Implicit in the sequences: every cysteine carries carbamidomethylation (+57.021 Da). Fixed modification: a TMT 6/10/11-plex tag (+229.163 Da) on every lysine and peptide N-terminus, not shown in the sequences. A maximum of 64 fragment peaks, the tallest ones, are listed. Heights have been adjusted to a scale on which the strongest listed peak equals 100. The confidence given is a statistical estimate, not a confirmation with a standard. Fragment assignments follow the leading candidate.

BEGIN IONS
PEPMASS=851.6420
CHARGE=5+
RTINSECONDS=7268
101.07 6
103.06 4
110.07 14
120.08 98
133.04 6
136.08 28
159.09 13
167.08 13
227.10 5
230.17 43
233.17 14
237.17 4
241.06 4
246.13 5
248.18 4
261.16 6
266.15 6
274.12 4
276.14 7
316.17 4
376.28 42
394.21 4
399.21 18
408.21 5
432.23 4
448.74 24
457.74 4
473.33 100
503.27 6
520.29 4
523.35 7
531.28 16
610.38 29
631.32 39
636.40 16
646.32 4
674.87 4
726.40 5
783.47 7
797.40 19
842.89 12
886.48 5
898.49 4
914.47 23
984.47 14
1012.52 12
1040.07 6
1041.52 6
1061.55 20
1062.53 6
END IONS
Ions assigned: {"Q immonium": 101.07, "H immonium": 110.07, "F immonium": 120.08, "C(cam) immonium": 133.04, "Y immonium": 136.08, "cleaved tag": 230.17, "internal FL-CO": 233.17, "y2++": 237.17, "internal CI-CO": 246.13, "internal FL": 261.16, "internal CI": 274.12, "internal FQ": 276.14, "y1": 376.28, "b2": 432.23, "y2": 473.33, "b3": 503.27, "b4": 631.32, "y3": 636.40, "y4": 783.47, "b6-H2O": 797.40, "y5": 898.49, "b7": 914.47, "y6": 1012.52, "b8": 1061.55}
Candidate: SDAQPSVFLFQPSLDELHTGSASIVCILNDFYPK [very likely, 90%]
Modified residues: only the fixed ones
Theoretical neutral mass: 4253.1760 Da
Bond coverage: 11 of 33

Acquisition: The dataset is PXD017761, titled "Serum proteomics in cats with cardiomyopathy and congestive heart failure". Biological source: Felis catus. Experimental condition: material: serum. Protease used: trypsin. Which instrument? Q Exactive.